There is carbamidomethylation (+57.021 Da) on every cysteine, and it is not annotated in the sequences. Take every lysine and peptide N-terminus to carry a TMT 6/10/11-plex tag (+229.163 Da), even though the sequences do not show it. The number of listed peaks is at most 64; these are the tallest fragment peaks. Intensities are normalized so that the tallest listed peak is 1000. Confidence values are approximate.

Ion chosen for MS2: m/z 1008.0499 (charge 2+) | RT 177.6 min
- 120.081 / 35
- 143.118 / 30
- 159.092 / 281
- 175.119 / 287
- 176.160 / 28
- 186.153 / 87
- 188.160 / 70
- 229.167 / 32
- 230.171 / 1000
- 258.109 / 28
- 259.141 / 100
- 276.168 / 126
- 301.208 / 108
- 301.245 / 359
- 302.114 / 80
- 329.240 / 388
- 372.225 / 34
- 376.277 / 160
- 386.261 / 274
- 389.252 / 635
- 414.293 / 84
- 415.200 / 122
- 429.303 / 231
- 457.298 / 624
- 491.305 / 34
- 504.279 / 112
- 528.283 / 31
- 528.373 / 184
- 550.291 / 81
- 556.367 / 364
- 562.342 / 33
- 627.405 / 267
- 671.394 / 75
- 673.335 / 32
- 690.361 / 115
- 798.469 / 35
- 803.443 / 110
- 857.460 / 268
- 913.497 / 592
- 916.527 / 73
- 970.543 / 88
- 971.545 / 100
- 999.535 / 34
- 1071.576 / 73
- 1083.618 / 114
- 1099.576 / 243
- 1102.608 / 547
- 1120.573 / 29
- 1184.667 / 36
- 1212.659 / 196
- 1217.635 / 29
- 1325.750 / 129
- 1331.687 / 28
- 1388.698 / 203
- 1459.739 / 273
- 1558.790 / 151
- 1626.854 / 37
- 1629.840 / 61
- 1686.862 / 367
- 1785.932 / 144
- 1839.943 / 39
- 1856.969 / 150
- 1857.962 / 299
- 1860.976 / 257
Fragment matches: 175.119 y1 +R, 276.168 y2 +T, 389.252 y3 +I, 504.279 y4 +D, 690.361 y5 +W, 803.443 y6 +I, 916.527 y7 +L, 1102.608 y8 +W, 1217.635 y9 +D, 1331.687 y10 +N, 1388.698 y11 +G, 1459.739 y12 +A, 1629.840 y14 +AV, 1686.862 y15 +G, 329.240 b1 +V, 386.261 b2 +G, 457.298 b3 +A, 556.367 b4 +V, 627.405 b5 +A, 798.469 b7 +GN, 913.497 b8 +D, 1099.576 b9 +W, 1212.659 b10 +L, 1325.750 b11 +I, 1626.854 b13 +WD, 259.141 y2-NH3, 372.225 y3-NH3, 673.335 y5-NH3, 301.245 a1, 429.303 a3, 528.373 a4, 1071.576 a9, 1184.667 a10, 999.535 p-NH3++, 302.114 internal DW, 415.200 internal DWL, 528.283 internal DWLI, 159.092 imm(W), 230.171 intact tag
Putative peptide: VGAVAGNDWLIWDITR (confidence 99%)
Mods: only the fixed ones
Elemental formula: C90[13C]4H144N23[15N]O25
Calculated monoisotopic mass: 2014.0839 Da
Intensity explained: 78%
Backbone bonds with an ion: 15 of 15
From protein: Nucleoporin Nup37 (NUP37, Q8NFH4)
Residues: 224-239
Organism: Homo sapiens
Neutral mass: 2014.085 Da
Order not shown by the fragments: none

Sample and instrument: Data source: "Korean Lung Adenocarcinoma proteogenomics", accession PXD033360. In terms of species, the sample is from Homo sapiens. Sample details: material: lung tissue; clinical group: never-smoker lung adenocarcinoma without EGFR or ALK alteration; extract: tryptic peptides, high-pH reversed-phase fraction, global proteome; fraction: 14. Proteins were subjected to digestion with trypsin. Spectra were acquired by HCD fragmentation; the instrument was Q Exactive.